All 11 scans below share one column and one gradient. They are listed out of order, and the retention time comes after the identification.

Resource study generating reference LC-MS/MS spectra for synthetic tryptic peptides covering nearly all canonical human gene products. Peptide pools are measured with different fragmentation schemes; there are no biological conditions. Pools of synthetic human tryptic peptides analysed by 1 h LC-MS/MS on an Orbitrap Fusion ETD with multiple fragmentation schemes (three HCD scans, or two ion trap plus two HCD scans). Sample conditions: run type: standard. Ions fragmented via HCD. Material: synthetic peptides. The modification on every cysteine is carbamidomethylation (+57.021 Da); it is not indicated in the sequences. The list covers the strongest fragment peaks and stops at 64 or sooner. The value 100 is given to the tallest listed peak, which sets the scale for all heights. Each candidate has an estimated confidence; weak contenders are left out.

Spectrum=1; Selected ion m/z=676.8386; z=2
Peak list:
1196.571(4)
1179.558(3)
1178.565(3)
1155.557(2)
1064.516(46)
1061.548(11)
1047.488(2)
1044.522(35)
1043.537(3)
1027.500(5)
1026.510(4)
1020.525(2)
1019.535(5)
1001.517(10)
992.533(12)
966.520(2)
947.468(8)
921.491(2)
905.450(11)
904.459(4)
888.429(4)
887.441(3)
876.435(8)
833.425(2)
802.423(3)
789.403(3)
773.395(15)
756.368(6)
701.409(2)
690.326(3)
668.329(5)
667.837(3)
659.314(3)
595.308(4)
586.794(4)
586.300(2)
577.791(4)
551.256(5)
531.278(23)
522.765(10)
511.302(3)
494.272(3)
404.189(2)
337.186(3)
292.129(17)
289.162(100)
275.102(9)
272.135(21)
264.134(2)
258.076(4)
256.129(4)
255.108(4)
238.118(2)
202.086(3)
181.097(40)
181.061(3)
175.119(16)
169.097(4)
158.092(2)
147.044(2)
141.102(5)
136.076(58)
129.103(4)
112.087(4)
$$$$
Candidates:
1. YQPASVRFDNR | 99%
Assigned peaks:
| m/z | ion |
|---|---|
| 112.087 | imm(R-NH3) |
| 136.076 | imm(Y) |
| 141.102 | int. PA-CO |
| 158.092 | y1-NH3 |
| 169.097 | int. PA |
| 175.119 | y1 |
| 238.118 | int. PAS-H2O |
| 256.129 | int. PAS |
| 264.134 | a2 |
| 272.135 | y2-NH3 |
| 275.102 | b2-NH3 |
| 289.162 | y2 |
| 292.129 | b2 |
| 404.189 | y3 |
| 511.302 | int. PASVR |
| 522.765 | y9-NH3²⁺ |
| 531.278 | y9²⁺ |
| 551.256 | y4 |
| 586.300 | y10-H2O²⁺ |
| 586.794 | y10-NH3²⁺ |
| 595.308 | y10²⁺ |
| 667.837 | prec-H2O²⁺ |
| 668.329 | prec-NH3²⁺ |
| 690.326 | y5-NH3 |
| 789.403 | y6-NH3 |
| 802.423 | b7 |
| 876.435 | y7-NH3 |
| 947.468 | y8-NH3 |
| 1043.537 | y9-H2O |
| 1044.522 | y9-NH3 |
| 1047.488 | b9-NH3 |
| 1061.548 | y9 |
| 1064.516 | b9 |
| 1178.565 | b10 |
| 1179.558 | b10 isotope |
RT: 23.9 min

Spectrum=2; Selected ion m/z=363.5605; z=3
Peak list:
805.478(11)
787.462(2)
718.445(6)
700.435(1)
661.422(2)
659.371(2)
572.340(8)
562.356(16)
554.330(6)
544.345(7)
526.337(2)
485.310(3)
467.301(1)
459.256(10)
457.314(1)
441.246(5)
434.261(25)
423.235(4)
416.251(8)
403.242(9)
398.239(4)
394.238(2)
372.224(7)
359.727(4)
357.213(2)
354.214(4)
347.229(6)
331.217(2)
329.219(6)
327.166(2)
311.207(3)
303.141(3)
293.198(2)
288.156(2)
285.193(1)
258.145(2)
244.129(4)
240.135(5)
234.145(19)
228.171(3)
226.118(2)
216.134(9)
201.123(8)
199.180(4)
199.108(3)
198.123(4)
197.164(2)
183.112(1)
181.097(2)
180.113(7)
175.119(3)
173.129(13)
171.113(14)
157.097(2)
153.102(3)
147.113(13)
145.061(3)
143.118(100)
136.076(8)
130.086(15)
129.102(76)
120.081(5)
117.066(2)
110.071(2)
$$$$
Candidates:
1. GLISGVKSLSK | 99%
Assigned peaks:
| m/z | ion |
|---|---|
| 117.066 | int. SG-CO |
| 129.102 | y1-H2O |
| 130.086 | y1-NH3 |
| 143.118 | a2 |
| 145.061 | int. SG |
| 147.113 | y1 |
| 153.102 | b2-H2O |
| 157.097 | int. GV |
| 171.113 | b2 |
| 173.129 | int. IS-CO |
| 183.112 | int. IS-H2O |
| 201.123 | int. IS |
| 216.134 | y2-H2O |
| 226.118 | int. SGV-H2O |
| 228.171 | int. VK |
| 234.145 | y2 |
| 240.135 | int. ISG-H2O |
| 244.129 | int. SGV |
| 258.145 | int. ISG |
| 285.193 | int. GVK |
| 288.156 | int. SLS |
| 329.219 | y3-H2O |
| 331.217 | y6²⁺ |
| 347.229 | y3 |
| 357.213 | int. ISGV |
| 359.727 | y7²⁺ |
| 372.224 | int. SGVK |
| 394.238 | y8-H2O²⁺ |
| 403.242 | y8²⁺ |
| 416.251 | y4-H2O |
| 434.261 | y4 |
| 544.345 | y5-H2O |
| 562.356 | y5 |
| 661.422 | y6 |
| 700.435 | y7-H2O |
| 718.445 | y7 |
| 787.462 | y8-H2O |
| 805.478 | y8 |
RT: 29.0 min

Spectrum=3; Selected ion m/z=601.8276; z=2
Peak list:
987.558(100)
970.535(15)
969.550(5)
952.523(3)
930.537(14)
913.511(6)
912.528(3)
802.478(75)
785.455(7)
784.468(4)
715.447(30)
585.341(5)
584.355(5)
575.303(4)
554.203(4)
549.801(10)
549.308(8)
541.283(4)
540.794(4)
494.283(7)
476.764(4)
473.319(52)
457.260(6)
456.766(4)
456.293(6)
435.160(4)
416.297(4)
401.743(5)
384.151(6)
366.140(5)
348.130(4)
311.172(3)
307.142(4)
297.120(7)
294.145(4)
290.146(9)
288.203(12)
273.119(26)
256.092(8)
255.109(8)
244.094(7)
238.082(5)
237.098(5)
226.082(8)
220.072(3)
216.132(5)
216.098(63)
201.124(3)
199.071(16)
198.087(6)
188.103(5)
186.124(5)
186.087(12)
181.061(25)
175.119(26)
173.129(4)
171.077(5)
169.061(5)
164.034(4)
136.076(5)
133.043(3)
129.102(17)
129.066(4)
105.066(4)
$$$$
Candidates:
1. SQGQSLEGKLR | 99%
Assigned peaks:
| m/z | ion |
|---|---|
| 173.129 | int. SL-CO |
| 175.119 | y1 |
| 186.087 | int. QG |
| 186.124 | int. GK |
| 188.103 | a2 |
| 198.087 | b2-H2O |
| 199.071 | b2-NH3 |
| 201.124 | int. SL |
| 216.098 | b2 |
| 255.109 | b3-H2O |
| 256.092 | b3-NH3 |
| 273.119 | b3 |
| 288.203 | y2 |
| 384.151 | b4-NH3 |
| 401.743 | y7²⁺ |
| 416.297 | y3 |
| 456.293 | y4-NH3 |
| 456.766 | y8-H2O²⁺ |
| 457.260 | y8-NH3²⁺ |
| 473.319 | y4 |
| 494.283 | y9²⁺ |
| 549.308 | y10-H2O²⁺ |
| 549.801 | y10-NH3²⁺ |
| 584.355 | y5-H2O |
| 585.341 | y5-NH3 |
| 715.447 | y6 |
| 784.468 | y7-H2O |
| 785.455 | y7-NH3 |
| 802.478 | y7 |
| 912.528 | y8-H2O |
| 913.511 | y8-NH3 |
| 930.537 | y8 |
| 969.550 | y9-H2O |
| 970.535 | y9-NH3 |
| 987.558 | y9 |
RT: 19.4 min

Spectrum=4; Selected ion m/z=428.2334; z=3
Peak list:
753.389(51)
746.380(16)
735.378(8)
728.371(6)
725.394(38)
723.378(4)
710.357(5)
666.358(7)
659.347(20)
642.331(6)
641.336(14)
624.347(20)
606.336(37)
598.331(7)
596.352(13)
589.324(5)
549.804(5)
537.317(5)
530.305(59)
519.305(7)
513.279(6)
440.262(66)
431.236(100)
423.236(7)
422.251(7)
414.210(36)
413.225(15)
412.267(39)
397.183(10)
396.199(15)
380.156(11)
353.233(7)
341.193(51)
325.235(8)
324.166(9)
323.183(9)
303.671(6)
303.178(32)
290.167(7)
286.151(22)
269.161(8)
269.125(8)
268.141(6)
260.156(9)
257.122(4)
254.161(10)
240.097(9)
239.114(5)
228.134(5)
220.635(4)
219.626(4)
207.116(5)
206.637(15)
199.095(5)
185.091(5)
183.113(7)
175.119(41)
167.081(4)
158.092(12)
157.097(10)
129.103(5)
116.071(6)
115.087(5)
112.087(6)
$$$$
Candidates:
1. SPRVPSEVQQR | 99%
Assigned peaks:
| m/z | ion |
|---|---|
| 112.087 | imm(R-NH3) |
| 157.097 | a2 |
| 158.092 | y1-NH3 |
| 167.081 | b2-H2O |
| 175.119 | y1 |
| 185.091 | b2 |
| 220.635 | b4²⁺ |
| 228.134 | int. VQ |
| 254.161 | int. PR |
| 260.156 | b5-H2O²⁺ |
| 269.161 | b5²⁺ |
| 286.151 | y2-NH3 |
| 303.178 | y2 |
| 303.671 | b6-H2O²⁺ |
| 323.183 | b3-H2O |
| 324.166 | b3-NH3 |
| 341.193 | b3 |
| 412.267 | a4 |
| 413.225 | y3-H2O |
| 414.210 | y3-NH3 |
| 422.251 | b4-H2O |
| 423.236 | b4-NH3 |
| 431.236 | y3 |
| 440.262 | b4 |
| 513.279 | y4-NH3 |
| 519.305 | b5-H2O |
| 530.305 | y4 |
| 537.317 | b5 |
| 549.804 | y9²⁺ |
| 589.324 | y10-H2O²⁺ |
| 596.352 | a6 |
| 598.331 | y10²⁺ |
| 606.336 | b6-H2O |
| 624.347 | b6 |
| 641.336 | y5-H2O |
| 659.347 | y5 |
| 666.358 | int. PRVPSE |
| 725.394 | a7 |
| 728.371 | y6-H2O |
| 735.378 | b7-H2O |
| 746.380 | y6 |
| 753.389 | b7 |
RT: 17.4 min

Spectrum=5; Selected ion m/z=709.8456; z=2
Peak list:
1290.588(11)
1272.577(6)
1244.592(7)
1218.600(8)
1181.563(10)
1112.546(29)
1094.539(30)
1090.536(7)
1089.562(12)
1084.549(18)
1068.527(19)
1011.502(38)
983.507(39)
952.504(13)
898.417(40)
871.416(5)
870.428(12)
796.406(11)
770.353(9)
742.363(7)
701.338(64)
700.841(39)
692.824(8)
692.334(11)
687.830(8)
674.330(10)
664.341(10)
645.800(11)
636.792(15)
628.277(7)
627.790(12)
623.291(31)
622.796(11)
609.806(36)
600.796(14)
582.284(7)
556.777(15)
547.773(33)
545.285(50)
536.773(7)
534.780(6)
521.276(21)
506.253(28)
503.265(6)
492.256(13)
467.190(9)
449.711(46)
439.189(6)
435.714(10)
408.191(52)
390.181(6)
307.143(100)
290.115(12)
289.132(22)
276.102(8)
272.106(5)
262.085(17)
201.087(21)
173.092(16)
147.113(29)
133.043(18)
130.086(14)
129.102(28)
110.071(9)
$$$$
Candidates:
1. AEEHRFQLTCK | 99%
Assigned peaks:
| m/z | ion |
|---|---|
| 110.071 | imm(H) |
| 129.102 | y1-H2O |
| 130.086 | y1-NH3 |
| 133.043 | imm(C(cam)) |
| 147.113 | y1 |
| 173.092 | a2 |
| 201.087 | b2 |
| 262.085 | int. TC |
| 289.132 | y2-H2O |
| 290.115 | y2-NH3 |
| 307.143 | y2 |
| 390.181 | y3-H2O |
| 408.191 | y3 |
| 449.711 | b7²⁺ |
| 467.190 | b4 |
| 503.265 | y4-H2O |
| 506.253 | b8²⁺ |
| 521.276 | y4 |
| 536.773 | y8-NH3²⁺ |
| 545.285 | y8²⁺ |
| 547.773 | b9-H2O²⁺ |
| 556.777 | b9²⁺ |
| 600.796 | y9-H2O²⁺ |
| 609.806 | y9²⁺ |
| 623.291 | b5 |
| 627.790 | b10-H2O²⁺ |
| 628.277 | b10-NH3²⁺ |
| 636.792 | b10²⁺ |
| 674.330 | y10²⁺ |
| 700.841 | prec-H2O²⁺ |
| 701.338 | prec-NH3²⁺ |
| 742.363 | a6 |
| 770.353 | b6 |
| 796.406 | y6 |
| 898.417 | b7 |
| 952.504 | y7 |
| 983.507 | a8 |
| 1011.502 | b8 |
| 1084.549 | a9 |
| 1089.562 | y8 |
| 1094.539 | b9-H2O |
| 1112.546 | b9 |
| 1218.600 | y9 |
| 1244.592 | a10 |
| 1272.577 | b10 |
RT: 19.6 min

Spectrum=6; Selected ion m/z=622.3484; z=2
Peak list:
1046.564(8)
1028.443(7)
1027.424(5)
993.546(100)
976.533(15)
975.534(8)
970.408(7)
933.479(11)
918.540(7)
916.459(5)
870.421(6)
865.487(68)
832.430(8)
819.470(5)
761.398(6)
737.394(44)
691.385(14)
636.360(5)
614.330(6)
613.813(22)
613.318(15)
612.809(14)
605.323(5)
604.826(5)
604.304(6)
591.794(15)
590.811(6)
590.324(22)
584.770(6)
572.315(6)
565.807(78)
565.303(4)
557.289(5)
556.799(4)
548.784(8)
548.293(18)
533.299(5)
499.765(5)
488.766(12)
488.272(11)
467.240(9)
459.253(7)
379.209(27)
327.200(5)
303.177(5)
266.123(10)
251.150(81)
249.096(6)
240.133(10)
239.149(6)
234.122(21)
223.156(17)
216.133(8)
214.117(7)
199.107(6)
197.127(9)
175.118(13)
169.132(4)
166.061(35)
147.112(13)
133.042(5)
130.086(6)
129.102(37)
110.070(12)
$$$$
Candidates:
1. IHQKFGSGLTR | 99%
Assigned peaks:
| m/z | ion |
|---|---|
| 110.070 | imm(H) |
| 175.118 | y1 |
| 223.156 | a2 |
| 251.150 | b2 |
| 266.123 | int. HQ |
| 379.209 | b3 |
| 488.272 | y9-H2O²⁺ |
| 488.766 | y9-NH3²⁺ |
| 533.299 | y5 |
| 556.799 | y10-H2O²⁺ |
| 557.289 | y10-NH3²⁺ |
| 565.807 | y10²⁺ |
| 572.315 | y6-H2O |
| 590.324 | y6 |
| 636.360 | b5-H2O |
| 737.394 | y7 |
| 865.487 | y8 |
| 975.534 | y9-H2O |
| 993.546 | y9 |
RT: 17.6 min

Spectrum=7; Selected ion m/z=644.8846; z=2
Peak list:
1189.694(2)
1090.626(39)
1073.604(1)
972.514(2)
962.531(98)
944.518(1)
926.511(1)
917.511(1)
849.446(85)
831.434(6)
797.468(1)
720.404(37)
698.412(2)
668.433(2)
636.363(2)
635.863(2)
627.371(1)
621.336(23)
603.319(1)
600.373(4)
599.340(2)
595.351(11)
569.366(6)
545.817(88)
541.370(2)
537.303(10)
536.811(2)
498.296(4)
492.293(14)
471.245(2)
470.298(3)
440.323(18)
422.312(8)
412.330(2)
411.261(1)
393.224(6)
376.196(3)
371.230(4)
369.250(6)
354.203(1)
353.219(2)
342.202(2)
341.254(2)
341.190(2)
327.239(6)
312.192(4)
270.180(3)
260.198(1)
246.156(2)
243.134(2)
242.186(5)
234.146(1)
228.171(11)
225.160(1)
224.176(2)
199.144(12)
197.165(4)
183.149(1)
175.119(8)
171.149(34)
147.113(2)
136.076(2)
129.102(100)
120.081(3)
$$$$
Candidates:
1. VVKLEVEVFAR | 99%
Assigned peaks:
| m/z | ion |
|---|---|
| 120.081 | imm(F) |
| 171.149 | a2 |
| 175.119 | y1 |
| 199.144 | b2 |
| 228.171 | int. VK |
| 242.186 | int. KL |
| 243.134 | int. LE |
| 246.156 | y2 |
| 327.239 | b3 |
| 341.254 | int. VKL |
| 342.202 | int. LEV |
| 353.219 | int. KLE-H2O |
| 371.230 | int. KLE |
| 376.196 | y3-NH3 |
| 393.224 | y3 |
| 412.330 | a4 |
| 422.312 | b4-H2O |
| 440.323 | b4 |
| 470.298 | int. VKLE |
| 471.245 | int. LEVE |
| 492.293 | y4 |
| 536.811 | y9-H2O²⁺ |
| 537.303 | y9-NH3²⁺ |
| 541.370 | a5 |
| 545.817 | y9²⁺ |
| 569.366 | b5 |
| 595.351 | y10²⁺ |
| 603.319 | y5-H2O |
| 621.336 | y5 |
| 668.433 | b6 |
| 720.404 | y6 |
| 831.434 | y7-H2O |
| 849.446 | y7 |
| 944.518 | y8-H2O |
| 962.531 | y8 |
| 1073.604 | y9-NH3 |
| 1090.626 | y9 |
| 1189.694 | y10 |
RT: 39.8 min

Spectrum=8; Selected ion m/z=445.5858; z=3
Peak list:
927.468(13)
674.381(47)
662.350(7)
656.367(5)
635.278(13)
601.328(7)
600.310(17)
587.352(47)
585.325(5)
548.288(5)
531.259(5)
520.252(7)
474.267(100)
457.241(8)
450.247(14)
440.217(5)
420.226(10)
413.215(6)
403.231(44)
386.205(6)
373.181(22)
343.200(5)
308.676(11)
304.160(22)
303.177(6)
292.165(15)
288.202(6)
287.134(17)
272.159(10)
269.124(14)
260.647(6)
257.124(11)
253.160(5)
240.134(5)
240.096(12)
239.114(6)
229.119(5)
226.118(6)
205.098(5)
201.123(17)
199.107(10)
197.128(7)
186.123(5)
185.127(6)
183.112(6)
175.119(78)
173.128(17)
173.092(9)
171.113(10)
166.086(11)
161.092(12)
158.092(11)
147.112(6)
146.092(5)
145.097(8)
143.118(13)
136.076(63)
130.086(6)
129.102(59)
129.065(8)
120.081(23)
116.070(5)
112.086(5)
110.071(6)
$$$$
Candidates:
1. YKQQLSLAVER | 98%
Assigned peaks:
| m/z | ion |
|---|---|
| 112.086 | imm(R-NH3) |
| 136.076 | imm(Y) |
| 143.118 | int. AV-CO |
| 158.092 | y1-NH3 |
| 171.113 | int. AV |
| 173.128 | int. LS-CO |
| 175.119 | y1 |
| 183.112 | int. LS-H2O |
| 185.127 | int. LA |
| 201.123 | int. LS |
| 229.119 | int. VE |
| 257.124 | int. QQ |
| 272.159 | int. SLA |
| 287.134 | y2-NH3 |
| 292.165 | b2 |
| 304.160 | y2 |
| 386.205 | y3-NH3 |
| 403.231 | y3 |
| 420.226 | b3 |
| 457.241 | y4-NH3 |
| 474.267 | y4 |
| 531.259 | b4-NH3 |
| 548.288 | b4 |
| 587.352 | y5 |
| 656.367 | y6-H2O |
| 674.381 | y6 |
RT: 27.7 min

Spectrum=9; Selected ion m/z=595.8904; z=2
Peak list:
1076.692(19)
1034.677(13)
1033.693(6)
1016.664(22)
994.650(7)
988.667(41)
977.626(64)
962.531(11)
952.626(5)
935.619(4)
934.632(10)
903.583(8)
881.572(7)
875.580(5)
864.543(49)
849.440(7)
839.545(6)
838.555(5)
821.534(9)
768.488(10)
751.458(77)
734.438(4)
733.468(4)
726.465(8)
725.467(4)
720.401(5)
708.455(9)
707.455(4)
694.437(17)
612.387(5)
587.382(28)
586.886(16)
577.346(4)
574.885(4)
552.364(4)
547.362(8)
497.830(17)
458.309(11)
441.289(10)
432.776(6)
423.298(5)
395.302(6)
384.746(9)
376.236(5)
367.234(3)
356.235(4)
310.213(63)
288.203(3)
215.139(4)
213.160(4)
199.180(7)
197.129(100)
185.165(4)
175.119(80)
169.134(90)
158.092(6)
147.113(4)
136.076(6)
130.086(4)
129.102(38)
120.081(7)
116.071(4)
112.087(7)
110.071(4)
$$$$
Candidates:
1. PVLLGPRGLLR | 99%
Assigned peaks:
| m/z | ion |
|---|---|
| 112.087 | imm(R-NH3) |
| 158.092 | y1-NH3 |
| 169.134 | a2 |
| 175.119 | y1 |
| 185.165 | int. VL-CO |
| 197.129 | b2 |
| 213.160 | int. VL |
| 288.203 | y2 |
| 310.213 | b3 |
| 356.235 | y6²⁺ |
| 367.234 | b7²⁺ |
| 376.236 | y7-NH3²⁺ |
| 384.746 | y7²⁺ |
| 395.302 | a4 |
| 423.298 | b4 |
| 432.776 | y8-NH3²⁺ |
| 441.289 | y8²⁺ |
| 458.309 | y4 |
| 497.830 | y9²⁺ |
| 547.362 | y10²⁺ |
| 586.886 | prec-H2O²⁺ |
| 587.382 | prec-NH3²⁺ |
| 694.437 | y6-NH3 |
| 733.468 | b7 |
| 751.458 | y7-NH3 |
| 768.488 | y7 |
| 864.543 | y8-NH3 |
| 875.580 | a9 |
| 881.572 | y8 |
| 903.583 | b9 |
| 977.626 | y9-NH3 |
| 988.667 | a10 |
| 994.650 | y9 |
| 1016.664 | b10 |
| 1076.692 | y10-NH3 |
RT: 39.6 min

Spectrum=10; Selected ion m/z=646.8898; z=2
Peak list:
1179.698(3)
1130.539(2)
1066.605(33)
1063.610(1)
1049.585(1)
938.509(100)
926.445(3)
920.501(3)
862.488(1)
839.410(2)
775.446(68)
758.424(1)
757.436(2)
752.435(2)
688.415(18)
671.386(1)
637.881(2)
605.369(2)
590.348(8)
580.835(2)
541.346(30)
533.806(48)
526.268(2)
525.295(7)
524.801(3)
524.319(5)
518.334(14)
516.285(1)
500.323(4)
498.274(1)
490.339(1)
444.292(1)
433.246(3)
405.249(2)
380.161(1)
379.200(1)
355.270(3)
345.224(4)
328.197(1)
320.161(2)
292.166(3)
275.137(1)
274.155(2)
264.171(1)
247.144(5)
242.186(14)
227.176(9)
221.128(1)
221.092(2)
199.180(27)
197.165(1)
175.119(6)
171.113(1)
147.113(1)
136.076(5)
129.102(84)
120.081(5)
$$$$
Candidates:
1. ILKYSFPVGLR | 99%
Assigned peaks:
| m/z | ion |
|---|---|
| 120.081 | imm(F) |
| 136.076 | imm(Y) |
| 171.113 | int. GL |
| 175.119 | y1 |
| 199.180 | a2 |
| 227.176 | b2 |
| 242.186 | int. LK |
| 264.171 | int. KY-CO |
| 292.166 | int. KY |
| 328.197 | y3-NH3 |
| 345.224 | y3 |
| 355.270 | b3 |
| 379.200 | int. KYS |
| 405.249 | int. LKY |
| 444.292 | y4 |
| 490.339 | a4 |
| 500.323 | b4-H2O |
| 518.334 | b4 |
| 524.319 | y5-NH3 |
| 524.801 | y9-H2O²⁺ |
| 525.295 | y9-NH3²⁺ |
| 526.268 | int. KYSF |
| 533.806 | y9²⁺ |
| 541.346 | y5 |
| 590.348 | y10²⁺ |
| 605.369 | b5 |
| 637.881 | prec-H2O²⁺ |
| 671.386 | y6-NH3 |
| 688.415 | y6 |
| 752.435 | b6 |
| 757.436 | y7-H2O |
| 758.424 | y7-NH3 |
| 775.446 | y7 |
| 920.501 | y8-H2O |
| 938.509 | y8 |
| 1049.585 | y9-NH3 |
| 1066.605 | y9 |
| 1179.698 | y10 |
RT: 40.6 min

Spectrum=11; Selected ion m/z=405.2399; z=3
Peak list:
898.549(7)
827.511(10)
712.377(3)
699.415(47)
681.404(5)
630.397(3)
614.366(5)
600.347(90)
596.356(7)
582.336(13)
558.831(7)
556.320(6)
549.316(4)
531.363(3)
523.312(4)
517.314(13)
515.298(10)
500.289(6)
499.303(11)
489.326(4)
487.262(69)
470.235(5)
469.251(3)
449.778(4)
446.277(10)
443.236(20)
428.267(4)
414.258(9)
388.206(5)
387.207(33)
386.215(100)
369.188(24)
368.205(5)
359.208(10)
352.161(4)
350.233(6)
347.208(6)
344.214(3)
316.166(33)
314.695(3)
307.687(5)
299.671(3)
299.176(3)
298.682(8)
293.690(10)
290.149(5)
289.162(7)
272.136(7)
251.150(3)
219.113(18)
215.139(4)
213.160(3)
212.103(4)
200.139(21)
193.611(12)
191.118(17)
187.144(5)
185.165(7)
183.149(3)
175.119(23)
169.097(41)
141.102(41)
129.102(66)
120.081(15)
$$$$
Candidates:
1. PAFAKVLTPNR | 99%
Assigned peaks:
| m/z | ion |
|---|---|
| 120.081 | imm(F) |
| 141.102 | a2 |
| 169.097 | b2 |
| 175.119 | y1 |
| 185.165 | int. VL-CO |
| 187.144 | int. LT-CO |
| 191.118 | int. AF-CO |
| 193.611 | y3²⁺ |
| 200.139 | int. AK |
| 212.103 | int. PN |
| 213.160 | int. VL |
| 215.139 | int. LT |
| 219.113 | int. AF |
| 272.136 | y2-NH3 |
| 289.162 | y2 |
| 290.149 | int. AFA |
| 298.682 | b6-H2O²⁺ |
| 299.176 | b6-NH3²⁺ |
| 307.687 | b6²⁺ |
| 316.166 | b3 |
| 347.208 | int. FAK |
| 359.208 | a4 |
| 368.205 | y3-H2O |
| 369.188 | b4-H2O |
| 386.215 | y3 |
| 387.207 | b4 |
| 414.258 | y7²⁺ |
| 446.277 | int. FAKV |
| 449.778 | y8²⁺ |
| 469.251 | y4-H2O |
| 470.235 | y4-NH3 |
| 487.262 | y4 |
| 515.298 | b5 |
| 523.312 | y9²⁺ |
| 558.831 | y10²⁺ |
| 582.336 | y5-H2O |
| 596.356 | b6-H2O |
| 600.347 | y5 |
| 614.366 | b6 |
| 681.404 | y6-H2O |
| 699.415 | y6 |
| 827.511 | y7 |
| 898.549 | y8 |
RT: 29.1 min